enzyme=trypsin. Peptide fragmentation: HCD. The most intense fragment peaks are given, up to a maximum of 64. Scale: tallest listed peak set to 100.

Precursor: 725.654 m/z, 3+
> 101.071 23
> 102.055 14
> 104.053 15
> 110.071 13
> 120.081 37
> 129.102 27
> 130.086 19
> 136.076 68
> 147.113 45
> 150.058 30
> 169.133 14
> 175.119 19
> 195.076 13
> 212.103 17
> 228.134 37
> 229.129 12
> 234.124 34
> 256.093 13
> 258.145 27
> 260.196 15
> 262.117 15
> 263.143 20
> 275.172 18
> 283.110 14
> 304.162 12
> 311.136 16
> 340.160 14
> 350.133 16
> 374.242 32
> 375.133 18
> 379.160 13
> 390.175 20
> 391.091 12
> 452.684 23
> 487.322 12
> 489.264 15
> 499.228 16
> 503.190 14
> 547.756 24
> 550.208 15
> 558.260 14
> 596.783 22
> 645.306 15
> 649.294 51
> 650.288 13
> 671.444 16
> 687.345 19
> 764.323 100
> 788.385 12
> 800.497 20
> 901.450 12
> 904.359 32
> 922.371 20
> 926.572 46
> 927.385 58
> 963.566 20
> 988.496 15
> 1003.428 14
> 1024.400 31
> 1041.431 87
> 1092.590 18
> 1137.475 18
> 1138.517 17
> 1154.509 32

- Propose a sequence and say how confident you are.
  NFQC(cam)VDASVLNYDC(cam)DVQK
Posterior probability: 0.99

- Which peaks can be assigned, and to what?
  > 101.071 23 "Q immonium"
> 102.055 14 "?"
> 104.053 15 "?"
> 110.071 13 "?"
> 120.081 37 "F immonium"
> 129.102 27 "y1-H2O"
> 130.086 19 "y1-NH3"
> 136.076 68 "Y immonium"
> 147.113 45 "y1"
> 150.058 30 "?"
> 169.133 14 "?"
> 175.119 19 "?"
> 195.076 13 "?"
> 212.103 17 "?"
> 228.134 37 "internal LN"
> 229.129 12 "?"
> 234.124 34 "a2"
> 256.093 13 "?"
> 258.145 27 "y2-NH3"
> 260.196 15 "?"
> 262.117 15 "b2"
> 263.143 20 "?"
> 275.172 18 "y2"
> 283.110 14 "?"
> 304.162 12 "?"
> 311.136 16 "?"
> 340.160 14 "?"
> 350.133 16 "?"
> 374.242 32 "y3"
> 375.133 18 "internal C(cam)VD"
> 379.160 13 "?"
> 390.175 20 "b3"
> 391.091 12 "internal DC(cam)D"
> 452.684 23 "?"
> 487.322 12 "?"
> 489.264 15 "y4"
> 499.228 16 "?"
> 503.190 14 "internal QC(cam)VD"
> 547.756 24 "?"
> 550.208 15 "b4"
> 558.260 14 "?"
> 596.783 22 "?"
> 645.306 15 "?"
> 649.294 51 "y5"
> 650.288 13 "?"
> 671.444 16 "?"
> 687.345 19 "?"
> 764.323 100 "y6"
> 788.385 12 "?"
> 800.497 20 "?"
> 901.450 12 "?"
> 904.359 32 "b8-H2O"
> 922.371 20 "b8"
> 926.572 46 "?"
> 927.385 58 "y7"
> 963.566 20 "?"
> 988.496 15 "?"
> 1003.428 14 "b9-H2O"
> 1024.400 31 "y8-NH3"
> 1041.431 87 "y8"
> 1092.590 18 "?"
> 1137.475 18 "y9-NH3"
> 1138.517 17 "?"
> 1154.509 32 "y9"

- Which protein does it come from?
  Disintegrin and metalloproteinase domain-containing protein 9 (ADAM9, Q13443), residues 631 to 648.